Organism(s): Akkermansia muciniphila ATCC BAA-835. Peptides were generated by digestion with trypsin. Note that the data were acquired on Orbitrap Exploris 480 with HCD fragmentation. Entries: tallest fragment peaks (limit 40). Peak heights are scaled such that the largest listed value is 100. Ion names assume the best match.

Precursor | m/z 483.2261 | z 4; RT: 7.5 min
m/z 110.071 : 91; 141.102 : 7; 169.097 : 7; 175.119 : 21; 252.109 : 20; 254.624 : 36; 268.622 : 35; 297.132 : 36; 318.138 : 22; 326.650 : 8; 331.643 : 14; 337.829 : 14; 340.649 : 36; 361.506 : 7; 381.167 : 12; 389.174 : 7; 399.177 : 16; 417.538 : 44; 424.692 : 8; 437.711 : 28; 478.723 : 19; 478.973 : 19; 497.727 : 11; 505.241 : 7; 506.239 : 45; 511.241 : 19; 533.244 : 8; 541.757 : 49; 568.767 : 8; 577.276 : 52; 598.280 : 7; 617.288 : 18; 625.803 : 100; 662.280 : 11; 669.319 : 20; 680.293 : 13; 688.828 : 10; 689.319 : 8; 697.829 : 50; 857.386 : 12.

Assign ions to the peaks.
110.071 Imm-H; 141.102 int(PA-CO); 169.097 int(PA); 175.119 y1; 252.109 b2; 268.622 b4++; 297.132 b5++; 331.643 b6-H2O++; 337.829 y8+++; 340.649 b6++; 361.506 y9+++; 381.167 b3-H2O; 389.174 b7++; 399.177 b3; 417.538 y11+++; 424.692 b8++; 437.711 y7++; 478.723 p-H2O++++; 478.973 p-NH3++++; 497.727 y8-NH3++; 506.239 y8++; 511.241 y14+++; 533.244 y9-NH3++; 541.757 y9++; 568.767 y10-NH3++; 577.276 y10++; 598.280 y16+++; 617.288 y11-NH3++; 625.803 y11++; 662.280 b6-H2O; 669.319 y12++; 680.293 b6; 688.828 y13-H2O++; 689.319 y13-NH3++; 697.829 y13++; 857.386 y7-NH3

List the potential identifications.
  HNFHGSPAAHGSMMHRR - 99%

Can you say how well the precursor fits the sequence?
Computed m/z 483.2260, giving +0.3 ppm error.